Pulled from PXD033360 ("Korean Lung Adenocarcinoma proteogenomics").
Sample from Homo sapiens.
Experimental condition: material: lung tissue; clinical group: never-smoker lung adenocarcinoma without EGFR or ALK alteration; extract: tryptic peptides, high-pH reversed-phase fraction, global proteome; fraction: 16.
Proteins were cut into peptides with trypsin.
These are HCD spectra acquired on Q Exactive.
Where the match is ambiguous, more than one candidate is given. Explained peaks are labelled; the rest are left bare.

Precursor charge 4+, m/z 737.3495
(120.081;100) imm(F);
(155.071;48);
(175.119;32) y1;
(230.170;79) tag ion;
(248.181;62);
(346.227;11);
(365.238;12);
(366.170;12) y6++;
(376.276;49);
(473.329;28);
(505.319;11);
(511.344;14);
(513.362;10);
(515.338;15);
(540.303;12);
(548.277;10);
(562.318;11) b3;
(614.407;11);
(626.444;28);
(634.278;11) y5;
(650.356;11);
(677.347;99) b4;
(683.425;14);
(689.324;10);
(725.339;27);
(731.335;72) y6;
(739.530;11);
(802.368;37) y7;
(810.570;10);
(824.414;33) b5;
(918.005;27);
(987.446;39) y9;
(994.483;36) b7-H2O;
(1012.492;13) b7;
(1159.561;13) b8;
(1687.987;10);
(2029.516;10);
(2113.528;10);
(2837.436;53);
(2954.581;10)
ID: [TMT6plex]-FGQDFSTFLEAGVEMAGQAPSQEDR
P(correct): 90%
Other candidates: none
Modifications: a TMT 6/10/11-plex tag on the N-terminus
Elemental formula: C125[13C]4H193N32[15N]O44S
Bonds covered: 10 of 24
Protein match: Talin-1 (TLN1, Q9Y490)
Organism: Homo sapiens